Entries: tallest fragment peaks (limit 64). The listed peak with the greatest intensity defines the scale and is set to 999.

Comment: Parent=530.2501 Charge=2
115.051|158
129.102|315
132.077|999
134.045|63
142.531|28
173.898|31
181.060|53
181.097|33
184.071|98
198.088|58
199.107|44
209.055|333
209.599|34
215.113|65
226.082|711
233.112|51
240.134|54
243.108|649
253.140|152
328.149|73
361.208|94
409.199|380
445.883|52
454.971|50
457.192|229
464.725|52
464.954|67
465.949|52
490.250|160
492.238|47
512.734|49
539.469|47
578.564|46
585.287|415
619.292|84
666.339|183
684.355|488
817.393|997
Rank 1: NQPTEEKVD
How sure: 99%
PTMs: none | Elemental formula: C43H70N12O19 | Share of listed intensity explained: 61% | Cleavages seen: 6 of 8 | Source protein: N(4)-(beta-N-acetylglucosaminyl)-L-asparaginase (AGA, P20933) | Taxon: Homo sapiens | Neutral mass: 1058.486 Da
What each peak is:
115.051|158 n/a
129.102|315 n/a
132.077|999 n/a
134.045|63 y1
142.531|28 n/a
173.898|31 n/a
181.060|53 n/a
181.097|33 int(PT-H2O)
184.071|98 n/a
198.088|58 n/a
199.107|44 int(PT)
209.055|333 n/a
209.599|34 n/a
215.113|65 a2
226.082|711 b2-NH3
233.112|51 y2
240.134|54 n/a
243.108|649 b2
253.140|152 n/a
328.149|73 int(PTE)
361.208|94 y3
409.199|380 y7^2
445.883|52 n/a
454.971|50 n/a
457.192|229 int(PTEE)
464.725|52 n/a
464.954|67 n/a
465.949|52 n/a
490.250|160 y4
492.238|47 n/a
512.734|49 n/a
539.469|47 n/a
578.564|46 n/a
585.287|415 int(PTEEK)
619.292|84 y5
666.339|183 n/a
684.355|488 int(PTEEKV)
817.393|997 y7

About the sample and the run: Sample species: Homo sapiens. MS2 fragmentation method: HCD.